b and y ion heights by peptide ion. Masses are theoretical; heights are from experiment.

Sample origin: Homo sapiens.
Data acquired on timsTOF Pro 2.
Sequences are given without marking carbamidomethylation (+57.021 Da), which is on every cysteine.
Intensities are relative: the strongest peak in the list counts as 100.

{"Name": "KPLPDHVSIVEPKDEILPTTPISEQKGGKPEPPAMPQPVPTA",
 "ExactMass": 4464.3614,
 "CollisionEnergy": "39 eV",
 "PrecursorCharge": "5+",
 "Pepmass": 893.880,
 "ms2": {"288.155": [100, "y3"], "339.239": [36, "b3"], "437.743": [22, "b8 2+"], "484.277": [11, "y5"], "494.285": [42, "b9 2+"], "543.819": [20, "b10 2+"], "608.340": [21, "b11 2+"], "612.335": [5, "y6"], "688.378": [37, "b6"], "730.384": [12, "y14 2+"], "787.446": [11, "b7"], "851.453": [13, "y17 2+"], "874.478": [15, "b8"], "956.033": [21, "b17 2+"], "987.562": [6, "b9"], "1023.520": [13, "y20 2+"], "1055.083": [32, "b19 2+"], "1086.631": [29, "b10"], "1105.571": [30, "y11"], "1105.607": [27, "b20 2+"], "1210.675": [16, "b22 2+"], "1215.673": [20, "b11"], "1312.726": [18, "b12"], "1318.713": [23, "b24 2+"], "1382.742": [20, "b25 2+"], "1684.891": [22, "b15"]}}

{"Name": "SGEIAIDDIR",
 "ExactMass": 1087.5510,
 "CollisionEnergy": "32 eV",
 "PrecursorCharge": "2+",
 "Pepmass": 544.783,
 "ms2": {"274.103": [92, "b3"], "288.203": [21, "y2"], "403.230": [54, "y3"], "518.257": [83, "y4"], "631.341": [100, "y5"], "686.336": [60, "b7"], "702.378": [92, "y6"]}}

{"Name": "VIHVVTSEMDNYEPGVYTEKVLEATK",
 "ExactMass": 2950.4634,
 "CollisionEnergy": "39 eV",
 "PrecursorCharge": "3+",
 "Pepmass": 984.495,
 "ms2": {"350.219": [42, "b3"], "449.287": [79, "b4"], "649.403": [37, "b6"], "660.393": [14, "y6"], "669.369": [15, "y12 2+"], "694.829": [69, "b12 2+"], "717.896": [100, "y13 2+"], "782.417": [80, "y14 2+"], "978.483": [73, "y17 2+"], "1108.525": [35, "y19 2+"], "1152.041": [49, "y20 2+"], "1202.565": [49, "y21 2+"], "1225.588": [14, "b11"], "1252.099": [17, "y22 2+"], "1252.623": [62, "b22 2+"], "1301.633": [56, "y23 2+"], "1352.662": [56, "b24 2+"], "1370.163": [14, "y24 2+"], "1517.694": [32, "b13"]}}

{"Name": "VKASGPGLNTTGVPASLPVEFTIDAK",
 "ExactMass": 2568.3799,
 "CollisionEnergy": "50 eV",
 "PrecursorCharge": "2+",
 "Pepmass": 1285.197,
 "ms2": {"547.309": [100, "y5"], "710.420": [44, "b8"], "1019.541": [22, "y9"], "1182.648": [22, "b13"], "1279.700": [26, "b14"], "1387.747": [20, "y13"], "1550.854": [50, "b17"]}}

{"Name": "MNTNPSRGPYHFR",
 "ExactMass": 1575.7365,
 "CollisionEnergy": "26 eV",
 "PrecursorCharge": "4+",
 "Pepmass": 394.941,
 "ms2": {"322.187": [66, "y2"], "459.246": [48, "y3"], "466.746": [43, "y7 2+"], "478.224": [19, "b9 2+"], "510.262": [52, "y8 2+"], "558.789": [100, "y9 2+"], "615.810": [36, "y10 2+"], "622.310": [33, "y4"], "719.362": [50, "y5"], "776.384": [55, "y6"]}}

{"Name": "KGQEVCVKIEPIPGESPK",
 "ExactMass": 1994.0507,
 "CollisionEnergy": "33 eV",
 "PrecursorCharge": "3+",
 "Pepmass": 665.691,
 "ms2": {"244.166": [24, "y2"], "331.198": [41, "y3"], "351.666": [100, "b6 2+"], "412.729": [20, "y8 2+"], "460.240": [27, "y4"], "477.251": [8, "y9 2+"], "517.262": [11, "y5"], "521.789": [85, "b9 2+"], "542.293": [29, "b5"], "586.311": [34, "b10 2+"], "614.314": [99, "y6"], "634.837": [75, "b11 2+"], "691.379": [24, "b12 2+"], "702.324": [49, "b6"], "727.390": [20, "y13 2+"], "727.398": [23, "y7"], "739.905": [38, "b13 2+"], "801.392": [39, "b7"], "824.451": [56, "y8"], "933.985": [33, "y17 2+"], "953.494": [18, "y9"], "1042.571": [20, "b9"], "1066.578": [17, "y10"], "1171.614": [45, "b10"], "1194.673": [9, "y11"], "1381.751": [8, "b12"]}}

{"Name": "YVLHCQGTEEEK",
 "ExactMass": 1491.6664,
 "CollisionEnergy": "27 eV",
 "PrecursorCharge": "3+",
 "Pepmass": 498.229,
 "ms2": {"276.155": [25, "y2"], "405.198": [71, "y3"], "534.241": [11, "y4"], "559.233": [81, "y9 2+"], "615.775": [22, "y10 2+"], "635.288": [100, "y5"], "665.309": [34, "y11 2+"], "692.310": [42, "y6"], "820.368": [23, "y7"], "980.399": [36, "y8"]}}

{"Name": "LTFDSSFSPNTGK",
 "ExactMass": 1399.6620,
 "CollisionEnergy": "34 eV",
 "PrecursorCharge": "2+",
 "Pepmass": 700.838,
 "ms2": {"215.139": [39, "b2"], "305.182": [6, "y3"], "419.225": [19, "y4"], "477.234": [28, "b4"], "516.278": [100, "y5"], "564.266": [14, "b5"], "603.310": [27, "y6"], "651.298": [6, "b6"], "750.378": [33, "y7"], "837.410": [15, "y8"], "885.399": [26, "b8"], "924.442": [12, "y9"], "1039.469": [37, "y10"], "1186.537": [42, "y11"], "1287.585": [31, "y12"]}}

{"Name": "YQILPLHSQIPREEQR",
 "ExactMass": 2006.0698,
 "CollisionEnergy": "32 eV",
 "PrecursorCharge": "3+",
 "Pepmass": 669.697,
 "ms2": {"292.129": [100, "b2"], "303.178": [74, "y2"], "405.213": [49, "b3"], "407.712": [26, "y6 2+"], "518.297": [62, "b4"], "571.799": [66, "y9 2+"], "640.329": [78, "y10 2+"], "696.871": [62, "y11 2+"], "745.397": [76, "y12 2+"], "801.939": [11, "y13 2+"], "858.481": [89, "y14 2+"]}}

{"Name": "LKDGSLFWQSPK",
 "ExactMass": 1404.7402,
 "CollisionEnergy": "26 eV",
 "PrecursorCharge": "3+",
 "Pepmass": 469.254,
 "ms2": {"244.166": [91, "y2"], "331.198": [100, "y3"], "459.256": [81, "y4"], "645.336": [19, "y5"], "646.835": [38, "y11 2+"], "761.419": [17, "b7"], "792.404": [79, "y6"]}}

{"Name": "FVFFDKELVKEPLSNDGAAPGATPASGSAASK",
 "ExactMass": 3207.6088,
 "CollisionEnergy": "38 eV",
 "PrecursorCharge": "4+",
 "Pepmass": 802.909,
 "ms2": {"376.219": [64, "y4"], "551.280": [43, "y13 2+"], "607.305": [33, "y7"], "678.342": [77, "y8"], "708.342": [36, "y17 2+"], "775.394": [100, "y9"], "796.940": [14, "b13 2+"], "947.479": [14, "y11"], "1019.020": [59, "b18 2+"], "1026.530": [14, "b8"], "1054.539": [77, "b19 2+"], "1101.553": [36, "y13"], "1243.628": [14, "y15"], "1253.693": [64, "b10"]}}